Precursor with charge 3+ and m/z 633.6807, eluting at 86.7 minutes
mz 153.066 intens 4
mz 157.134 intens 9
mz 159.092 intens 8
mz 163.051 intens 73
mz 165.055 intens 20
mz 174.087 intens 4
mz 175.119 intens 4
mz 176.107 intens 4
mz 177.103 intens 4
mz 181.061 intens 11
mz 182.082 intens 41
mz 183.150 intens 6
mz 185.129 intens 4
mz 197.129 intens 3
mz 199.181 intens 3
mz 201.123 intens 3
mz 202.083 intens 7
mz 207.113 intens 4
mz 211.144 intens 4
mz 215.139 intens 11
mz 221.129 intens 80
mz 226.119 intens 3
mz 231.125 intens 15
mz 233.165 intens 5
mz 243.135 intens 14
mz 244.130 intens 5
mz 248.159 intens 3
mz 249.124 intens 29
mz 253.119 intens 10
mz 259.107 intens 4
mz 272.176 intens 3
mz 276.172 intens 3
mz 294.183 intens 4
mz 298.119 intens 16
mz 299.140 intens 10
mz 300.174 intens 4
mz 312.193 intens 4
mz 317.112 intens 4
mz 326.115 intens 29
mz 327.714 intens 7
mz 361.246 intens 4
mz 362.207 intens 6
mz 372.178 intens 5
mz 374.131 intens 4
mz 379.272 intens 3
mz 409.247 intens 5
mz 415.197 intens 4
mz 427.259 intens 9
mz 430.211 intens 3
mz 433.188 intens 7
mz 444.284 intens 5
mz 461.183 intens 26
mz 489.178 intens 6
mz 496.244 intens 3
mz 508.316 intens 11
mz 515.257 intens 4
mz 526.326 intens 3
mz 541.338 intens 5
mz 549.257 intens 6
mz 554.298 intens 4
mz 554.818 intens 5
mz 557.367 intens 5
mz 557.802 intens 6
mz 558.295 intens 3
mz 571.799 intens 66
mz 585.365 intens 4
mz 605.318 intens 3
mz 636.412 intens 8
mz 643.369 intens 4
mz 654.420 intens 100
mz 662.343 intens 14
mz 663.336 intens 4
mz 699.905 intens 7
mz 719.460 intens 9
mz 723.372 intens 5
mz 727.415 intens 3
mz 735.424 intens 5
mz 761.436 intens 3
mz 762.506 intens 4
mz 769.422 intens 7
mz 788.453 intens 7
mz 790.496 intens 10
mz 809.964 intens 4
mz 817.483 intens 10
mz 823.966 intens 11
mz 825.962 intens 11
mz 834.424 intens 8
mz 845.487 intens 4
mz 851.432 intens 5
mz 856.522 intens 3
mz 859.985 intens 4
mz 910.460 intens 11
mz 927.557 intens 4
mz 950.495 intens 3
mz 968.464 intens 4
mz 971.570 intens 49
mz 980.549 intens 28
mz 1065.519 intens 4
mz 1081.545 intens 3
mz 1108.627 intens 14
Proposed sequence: TFLWDKHPIRPLAAAY (confidence 0.99)
Modified residues: none; Chemical formula: C92H135N23O21; Share of listed intensity explained: 28%; Backbone bonds with an ion: 8 of 15; From protein: Myofilin variant A (778476, A0A8R2C6T2); Protein positions: 311-326; Protein's organism: Bombyx mori; Precursor neutral mass: 1898.020 Da
Annotation:
182.082 y1
253.119 y2
761.436 y7
971.570 y9
1108.627 y10
554.818 y10^2+
769.422 y13^2+
825.962 y14^2+
249.124 b2
362.207 b3
788.453 b13^2+
823.966 b14^2+
910.460 b7-18
221.129 a2
415.197 int LWD
430.211 int WDK
159.092 imm. W

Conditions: Source species: Bombyx mori. Recorded for this sample: material: whole animal; time: pupa, day 3 post-pupation; stage: pupa. Digest: trypsin. Acquired on Orbitrap Exploris 480 with HCD.